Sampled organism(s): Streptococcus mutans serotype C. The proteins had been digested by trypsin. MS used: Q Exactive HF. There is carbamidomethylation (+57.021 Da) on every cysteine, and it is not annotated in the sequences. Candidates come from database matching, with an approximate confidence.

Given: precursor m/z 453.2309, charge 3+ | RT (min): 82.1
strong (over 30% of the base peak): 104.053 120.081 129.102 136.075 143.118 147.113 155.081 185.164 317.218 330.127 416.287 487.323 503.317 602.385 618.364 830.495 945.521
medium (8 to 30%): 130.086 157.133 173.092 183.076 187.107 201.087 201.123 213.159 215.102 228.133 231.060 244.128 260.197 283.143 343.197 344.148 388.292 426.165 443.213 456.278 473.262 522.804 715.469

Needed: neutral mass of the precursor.
From (m/z − 1.00728) × 3 we get 1356.671 Da.

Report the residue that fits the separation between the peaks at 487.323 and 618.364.
The spacing comes out at 131.041. That corresponds to methionine (M), residue mass 131.040.

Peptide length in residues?
13 amino acid residues.

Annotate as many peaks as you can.
104.05 M immonium, 120.08 F immonium, 129.10 y1-H2O, 130.09 y1-NH3, 136.08 Y immonium, 147.11 y1, 228.13 internal AVG, 244.13 internal SGV, 260.20 y2, 283.14 a2, 317.22 y3, 416.29 y4, 426.17 b3, 487.32 y5, 618.36 y6

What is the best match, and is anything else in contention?
YFDASGVMAVGLK 99%

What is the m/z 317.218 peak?
The signal at m/z 317.218 corresponds to y3, namely the last 3 residues (GLK), charge 1+.